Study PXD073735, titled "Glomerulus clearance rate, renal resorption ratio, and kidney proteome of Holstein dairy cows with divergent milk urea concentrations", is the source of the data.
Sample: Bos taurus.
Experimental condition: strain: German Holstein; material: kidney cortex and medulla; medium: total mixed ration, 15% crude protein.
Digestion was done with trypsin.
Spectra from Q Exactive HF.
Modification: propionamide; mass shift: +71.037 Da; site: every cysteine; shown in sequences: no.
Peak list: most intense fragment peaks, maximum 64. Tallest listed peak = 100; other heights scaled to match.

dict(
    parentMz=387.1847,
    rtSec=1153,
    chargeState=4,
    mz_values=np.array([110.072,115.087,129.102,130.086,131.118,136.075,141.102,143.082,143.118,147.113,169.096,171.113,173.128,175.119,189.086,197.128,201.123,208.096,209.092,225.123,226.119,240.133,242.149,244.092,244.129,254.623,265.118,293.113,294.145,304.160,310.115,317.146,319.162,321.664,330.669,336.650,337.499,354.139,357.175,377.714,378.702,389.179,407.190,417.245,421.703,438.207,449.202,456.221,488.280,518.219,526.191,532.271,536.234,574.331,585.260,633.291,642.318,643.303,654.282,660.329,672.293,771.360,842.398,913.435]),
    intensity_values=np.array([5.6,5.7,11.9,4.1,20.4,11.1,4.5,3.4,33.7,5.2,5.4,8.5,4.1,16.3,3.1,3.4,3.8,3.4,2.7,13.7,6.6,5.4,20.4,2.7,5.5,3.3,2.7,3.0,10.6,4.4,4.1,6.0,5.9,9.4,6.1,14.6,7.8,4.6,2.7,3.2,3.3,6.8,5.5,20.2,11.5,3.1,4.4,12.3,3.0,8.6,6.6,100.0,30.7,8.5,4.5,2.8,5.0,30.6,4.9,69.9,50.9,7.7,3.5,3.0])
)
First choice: DKYEPAAVSEHGDK
Probability correct: 99%
Could also be: none
Precursor error: -0.6 ppm
Matched intensity: 39%
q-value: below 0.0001
Observed mass: 1544.710 Da
Labelled peaks: 110.07 = imm(H), 129.10 = y1-H2O, 130.09 = y1-NH3, 136.08 = imm(Y), 147.11 = y1, 226.12 = b2-H2O, 240.13 = PAA internal, 242.15 = AAV internal, 244.13 = b2, 310.12 = HGD internal, 317.15 = b5²⁺, 319.16 = y3, 336.65 = y6²⁺, 337.50 = y10³⁺, 354.14 = SEH internal, 389.18 = b3-H2O, 407.19 = b3, 421.70 = y8²⁺, 438.21 = y4-H2O, 456.22 = y4, 518.22 = b4-H2O, 536.23 = b4, 585.26 = y5, 633.29 = b5, 654.28 = y6-H2O, 672.29 = y6, 771.36 = y7, 842.40 = y8, 913.44 = y9